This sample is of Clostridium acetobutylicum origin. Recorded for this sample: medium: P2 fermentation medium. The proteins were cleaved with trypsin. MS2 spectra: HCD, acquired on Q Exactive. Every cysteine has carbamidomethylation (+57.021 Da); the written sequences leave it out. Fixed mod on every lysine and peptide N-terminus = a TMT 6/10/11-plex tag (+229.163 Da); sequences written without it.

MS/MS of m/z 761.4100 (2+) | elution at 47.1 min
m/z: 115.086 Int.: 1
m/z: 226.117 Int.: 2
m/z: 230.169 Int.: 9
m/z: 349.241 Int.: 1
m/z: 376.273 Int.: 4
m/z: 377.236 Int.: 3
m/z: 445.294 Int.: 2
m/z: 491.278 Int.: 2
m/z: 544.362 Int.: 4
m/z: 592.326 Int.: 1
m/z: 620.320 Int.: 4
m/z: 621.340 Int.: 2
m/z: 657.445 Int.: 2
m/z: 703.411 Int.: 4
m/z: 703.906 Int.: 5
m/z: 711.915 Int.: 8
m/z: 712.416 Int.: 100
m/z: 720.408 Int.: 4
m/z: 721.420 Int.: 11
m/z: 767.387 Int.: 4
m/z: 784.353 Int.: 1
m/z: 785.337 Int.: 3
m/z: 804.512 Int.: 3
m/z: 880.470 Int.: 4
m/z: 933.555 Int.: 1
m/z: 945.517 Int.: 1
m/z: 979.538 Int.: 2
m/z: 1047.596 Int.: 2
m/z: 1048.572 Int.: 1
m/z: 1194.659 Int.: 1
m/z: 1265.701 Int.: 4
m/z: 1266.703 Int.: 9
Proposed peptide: FNEFIVS(+79.97)K
Confidence: 99%
Theoretical neutral mass: 1520.8046 Da
Precursor mass error: +0.6 ppm
Share of listed intensity explained: 71%
Bond coverage: 7 of 7
Protein's organism: Clostridium acetobutylicum
Measured neutral mass: 1520.805 Da
Identified fragments:
230.169  whole tag
349.241  a1+
376.273  y1+
377.236  b1+
445.294  y2-H3PO4+
491.278  b2+
544.362  y3-H3PO4+
592.326  a3+
620.320  b3+
657.445  y4-H3PO4+
712.416  p-H3PO4++
767.387  b4+
804.512  y5-H3PO4+
880.470  b5+
933.555  y6-H3PO4+
979.538  b6+
1047.596  y7-H3PO4+